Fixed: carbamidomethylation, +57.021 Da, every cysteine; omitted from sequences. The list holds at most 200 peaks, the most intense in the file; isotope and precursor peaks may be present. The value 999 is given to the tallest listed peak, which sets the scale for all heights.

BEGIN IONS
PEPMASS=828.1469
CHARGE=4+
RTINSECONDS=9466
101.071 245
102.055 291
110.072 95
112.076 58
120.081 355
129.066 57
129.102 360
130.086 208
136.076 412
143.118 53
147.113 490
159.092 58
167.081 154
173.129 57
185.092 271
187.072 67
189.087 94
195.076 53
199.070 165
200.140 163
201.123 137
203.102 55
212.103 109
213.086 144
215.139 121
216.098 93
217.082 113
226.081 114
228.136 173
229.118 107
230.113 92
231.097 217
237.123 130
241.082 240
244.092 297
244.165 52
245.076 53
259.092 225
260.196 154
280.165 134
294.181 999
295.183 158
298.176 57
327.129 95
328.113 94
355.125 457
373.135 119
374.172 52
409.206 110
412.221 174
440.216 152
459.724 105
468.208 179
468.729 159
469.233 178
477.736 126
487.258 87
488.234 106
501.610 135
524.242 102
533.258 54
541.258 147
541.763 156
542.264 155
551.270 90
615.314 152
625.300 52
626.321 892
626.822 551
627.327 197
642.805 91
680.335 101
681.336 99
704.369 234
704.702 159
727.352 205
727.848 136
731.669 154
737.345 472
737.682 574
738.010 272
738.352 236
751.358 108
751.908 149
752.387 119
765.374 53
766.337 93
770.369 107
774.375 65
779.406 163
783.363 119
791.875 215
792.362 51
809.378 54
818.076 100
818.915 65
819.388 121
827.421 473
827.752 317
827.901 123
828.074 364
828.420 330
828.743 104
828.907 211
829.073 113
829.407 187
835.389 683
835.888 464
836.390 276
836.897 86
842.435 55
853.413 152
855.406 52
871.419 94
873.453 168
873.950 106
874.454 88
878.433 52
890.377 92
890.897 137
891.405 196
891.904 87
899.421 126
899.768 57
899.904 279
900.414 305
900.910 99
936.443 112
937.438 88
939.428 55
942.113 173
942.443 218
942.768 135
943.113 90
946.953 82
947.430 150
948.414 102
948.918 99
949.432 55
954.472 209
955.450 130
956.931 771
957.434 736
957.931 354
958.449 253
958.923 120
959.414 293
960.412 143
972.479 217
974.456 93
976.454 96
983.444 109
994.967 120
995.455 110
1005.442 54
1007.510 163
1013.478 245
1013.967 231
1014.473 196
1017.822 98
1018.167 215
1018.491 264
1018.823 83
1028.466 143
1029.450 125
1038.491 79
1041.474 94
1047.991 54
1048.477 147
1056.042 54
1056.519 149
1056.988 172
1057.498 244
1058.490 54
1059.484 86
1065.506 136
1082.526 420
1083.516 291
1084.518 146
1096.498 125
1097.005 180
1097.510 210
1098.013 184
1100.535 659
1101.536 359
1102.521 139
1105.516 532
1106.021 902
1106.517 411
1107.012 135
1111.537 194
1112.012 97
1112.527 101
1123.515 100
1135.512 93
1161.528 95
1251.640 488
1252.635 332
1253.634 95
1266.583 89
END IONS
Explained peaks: 147.113 is y1; 294.181 is y2; 409.206 is y3; 524.242 is y4; 680.335 is y5; 779.406 is y6; 1007.510 is y8; 1251.640 is y10; 626.321 is y10²⁺; 727.352 is y12²⁺; 791.875 is y13²⁺; 835.389 is y14²⁺; 899.904 is y15²⁺; 956.931 is y16²⁺; 1013.478 is y17²⁺; 1056.988 is y18²⁺; 1105.516 is y19²⁺; 737.345 is y19³⁺; 899.421 is y23³⁺; 942.113 is y24³⁺; 1017.822 is y26³⁺; 259.092 is b2; 373.135 is b3; 770.369 is b6; 871.419 is b7; 972.479 is b8; 1100.535 is b9; 642.805 is b11²⁺; 129.102 is y1-H2O; 130.086 is y1-NH3; 783.363 is y13-NH3²⁺; 890.897 is y15-H2O²⁺; 891.405 is y15-NH3²⁺; 948.414 is y16-NH3²⁺; 1047.991 is y18-H2O²⁺; 1048.477 is y18-NH3²⁺; 1096.498 is y19-H2O²⁺; 241.082 is b2-H2O; 355.125 is b3-H2O; 468.208 is b4-H2O; 853.413 is b7-H2O; 954.472 is b8-H2O; 955.450 is b8-NH3; 477.736 is b8-H2O²⁺; 1082.526 is b9-H2O; 1083.516 is b9-NH3; 541.763 is b9-H2O²⁺; 855.406 is b15-H2O²⁺; 102.055 is a1; 231.097 is a2; 167.081 is internal-PS-H2O; 173.129 is internal-SI-CO; 185.092 is internal-PS; 189.087 is internal-ES-CO; 199.070 is internal-ES-H2O; 200.140 is internal-NL-CO; 201.123 is internal-SI; 203.102 is internal-TT; 212.103 is internal-TQ-H2O; 213.086 is internal-DP; 216.098 is internal-EN-CO; 217.082 is internal-ES; 226.081 is internal-EN-H2O; 228.136 is internal-NL; 229.118 is internal-EV; 230.113 is internal-TQ; 244.092 is internal-EN; 280.165 is internal-PSI-H2O; 298.176 is internal-PSI; 374.172 is internal-PFE; 412.221 is internal-PSIN; 541.258 is internal-PSINE; 101.071 is Q immonium; 120.081 is F immonium; 295.183 is y2+i; 542.264 is b9-H2O²⁺+i; 626.822 is y10²⁺+i; 627.327 is y10²⁺+2i; 727.848 is y12²⁺+i; 737.682 is y19³⁺+i; 738.010 is y19³⁺+2i; 738.352 is y19³⁺+3i; 835.888 is y14²⁺+i; 836.390 is y14²⁺+2i; 836.897 is y14²⁺+3i; 891.904 is y15-NH3²⁺+i; 900.414 is y15²⁺+i; 900.910 is y15²⁺+2i; 942.443 is y24³⁺+i; 948.918 is y16-NH3²⁺+i; 957.434 is y16²⁺+i; 957.931 is y16²⁺+2i; 1057.498 is y18²⁺+i; 1084.518 is b9-NH3+i; 1097.005 is y19-H2O²⁺+i; 1097.510 is y19-H2O²⁺+2i; 1098.013 is y19-H2O²⁺+3i; 1101.536 is b9+i; 1106.021 is y19²⁺+i; 1106.517 is y19²⁺+2i; 1107.012 is y19²⁺+3i; 1252.635 is y10+i; 1253.634 is y10+2i
First choice: EENLQRTTQPSINESESDPFEVVRDDFK (prob. 0.99)
Modified residues: none
Elemental formula: C140H217N39O54
Precursor mass error: +4.6 ppm
Share of listed intensity explained: 67%
Bonds covered: 23 of 27
Source protein: Nucleolar protein 8 (NOL8, Q76FK4)
Organism: Homo sapiens
Stretches of unproven order: S17-D18, P19-F20, E21-V22

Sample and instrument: The sample under study is from Homo sapiens. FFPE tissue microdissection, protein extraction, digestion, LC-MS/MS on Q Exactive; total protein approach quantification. Sample conditions: material: colorectal tissue, microdissected cells (FFPE); clinical group: adenoma. Protease: trypsin. Fragmentation was carried out by HCD.